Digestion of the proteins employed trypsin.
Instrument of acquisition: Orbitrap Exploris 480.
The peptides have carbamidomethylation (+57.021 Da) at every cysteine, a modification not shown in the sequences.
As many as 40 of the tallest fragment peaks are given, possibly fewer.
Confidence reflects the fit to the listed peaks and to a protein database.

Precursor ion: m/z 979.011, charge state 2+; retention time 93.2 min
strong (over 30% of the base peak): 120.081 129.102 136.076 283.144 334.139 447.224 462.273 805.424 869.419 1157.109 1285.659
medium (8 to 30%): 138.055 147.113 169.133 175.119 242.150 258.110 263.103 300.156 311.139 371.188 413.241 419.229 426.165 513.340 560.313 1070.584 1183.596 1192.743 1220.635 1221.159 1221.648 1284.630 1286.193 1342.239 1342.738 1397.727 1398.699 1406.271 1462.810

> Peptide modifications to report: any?
Yes, list oxidation on M12.

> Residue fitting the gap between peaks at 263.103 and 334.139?
The observed gap, 71.036, agrees with the residue mass of alanine (A), 71.037.

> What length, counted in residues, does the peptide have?
The peptide is 17 residues long.

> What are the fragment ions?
[(147.113, "y1"), (462.273, "y4"), (869.419, "y7"), (1183.596, "y10"), (1284.630, "y11"), (1397.727, "y12"), (263.103, "b2"), (334.139, "b3"), (447.224, "b4"), (560.313, "b5"), (129.102, "y1-H2O"), (805.424, "y7-CH4SO"), (1220.635, "y11-CH4SO"), (1070.584, "b10-H2O"), (419.229, "a4"), (300.156, "int(DAL)"), (413.241, "int(DALL)"), (120.081, "F immonium"), (136.076, "Y immonium"), (1221.648, "y11-CH4SO M+1")]

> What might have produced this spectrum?
FDALLITNTVPM[Oxidation]YPAFK
ID confidence: 0.99
Not ruled out: none

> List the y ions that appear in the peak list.
y1, y4, y7, y10, y11 and y12.

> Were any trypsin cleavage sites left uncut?
Count: 0.

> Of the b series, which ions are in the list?
b2, b3, b4 and b5.

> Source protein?
SMB domain-containing protein (A0A8C4NZ37), residues 772 to 788 (shared; other genes: 8).